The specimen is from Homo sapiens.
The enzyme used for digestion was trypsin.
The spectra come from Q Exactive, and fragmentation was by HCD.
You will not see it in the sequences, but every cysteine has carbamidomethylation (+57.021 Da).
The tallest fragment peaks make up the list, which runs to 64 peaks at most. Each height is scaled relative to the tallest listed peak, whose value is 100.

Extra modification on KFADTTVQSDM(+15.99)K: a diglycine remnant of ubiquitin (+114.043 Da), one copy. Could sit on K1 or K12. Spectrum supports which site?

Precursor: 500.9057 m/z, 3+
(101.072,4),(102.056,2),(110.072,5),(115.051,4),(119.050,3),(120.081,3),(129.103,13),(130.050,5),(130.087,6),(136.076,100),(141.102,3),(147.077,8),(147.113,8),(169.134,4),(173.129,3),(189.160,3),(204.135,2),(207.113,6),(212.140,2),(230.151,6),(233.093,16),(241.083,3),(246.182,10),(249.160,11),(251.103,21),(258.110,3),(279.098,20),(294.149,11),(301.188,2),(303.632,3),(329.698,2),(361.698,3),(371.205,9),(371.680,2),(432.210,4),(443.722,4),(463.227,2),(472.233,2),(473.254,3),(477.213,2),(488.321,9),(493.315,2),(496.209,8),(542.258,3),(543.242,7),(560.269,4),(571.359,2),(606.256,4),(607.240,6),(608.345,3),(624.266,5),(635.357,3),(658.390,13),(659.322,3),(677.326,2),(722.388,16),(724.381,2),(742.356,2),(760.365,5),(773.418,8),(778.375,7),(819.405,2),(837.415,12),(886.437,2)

Modification site K1, peptide K(+114.04)FADTTVQSDM(+15.99)K. The evidence from y1 at 147.113, y2 at 294.149 and y4 at 496.209 fits K1 and not K12.

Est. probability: 0.99
Annotated peaks: y1-H2O at 129.103, y2 at 294.149, y1 at 147.113, y4 at 496.209, b6 at 778.375, y5-NH3 at 607.240, y1-NH3 at 130.087, y2-CH4SO at 230.151, b6-H2O at 760.365, y5 at 624.266, immonium Q at 101.072, y5-H2O at 606.256, y5-CH4SO at 560.269, y4-CH4SO at 432.210, immonium F at 120.081, b5-H2O at 659.322, y5-H2O^2+ at 303.632, b5 at 677.326